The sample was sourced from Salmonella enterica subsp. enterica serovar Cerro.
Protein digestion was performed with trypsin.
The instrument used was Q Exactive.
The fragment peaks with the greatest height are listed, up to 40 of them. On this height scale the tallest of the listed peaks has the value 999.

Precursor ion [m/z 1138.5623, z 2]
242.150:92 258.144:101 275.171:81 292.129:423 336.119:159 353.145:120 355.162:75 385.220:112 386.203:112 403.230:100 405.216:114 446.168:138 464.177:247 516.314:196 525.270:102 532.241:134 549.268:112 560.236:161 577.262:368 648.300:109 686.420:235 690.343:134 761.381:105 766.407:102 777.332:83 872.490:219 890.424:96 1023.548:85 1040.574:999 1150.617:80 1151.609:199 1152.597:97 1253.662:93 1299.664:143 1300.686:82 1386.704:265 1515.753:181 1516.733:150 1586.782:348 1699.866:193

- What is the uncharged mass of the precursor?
  The calculation (m/z − 1.00728) × 2 returns 2275.110 Da.

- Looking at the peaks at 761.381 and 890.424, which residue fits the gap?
  Delta = 129.043; match: glutamate (E) (residue mass 129.043).

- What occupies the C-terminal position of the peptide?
  Lysine, K.

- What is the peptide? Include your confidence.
  GDYQIIAESMQPAGEGLLQQK, high, 99%

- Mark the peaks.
  - internal QI, 242.150
- y2-NH3, 258.144
- y2, 275.171
- internal YQ, 292.129
- b3, 336.119
- internal PAGE, 355.162
- y3-H2O, 385.220
- y3-NH3, 386.203
- y3, 403.230
- internal YQI, 405.216
- b4-H2O, 446.168
- b4, 464.177
- y4, 516.314
- internal PAGEGL, 525.270
- a5, 549.268
- b5-NH3, 560.236
- b5, 577.262
- y6, 686.420
- b6, 690.343
- b7, 761.381
- y8, 872.490
- b8, 890.424
- y10-NH3, 1023.548
- y10, 1040.574
- y11-H2O, 1150.617
- y11-NH3, 1151.609
- y12, 1299.664
- y13, 1386.704
- y14, 1515.753
- y15, 1586.782
- y16, 1699.866

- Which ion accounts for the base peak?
  m/z 1040.574 corresponds to y10, i.e. the last 10 residues (PAGEGLLQQK), charge 1+.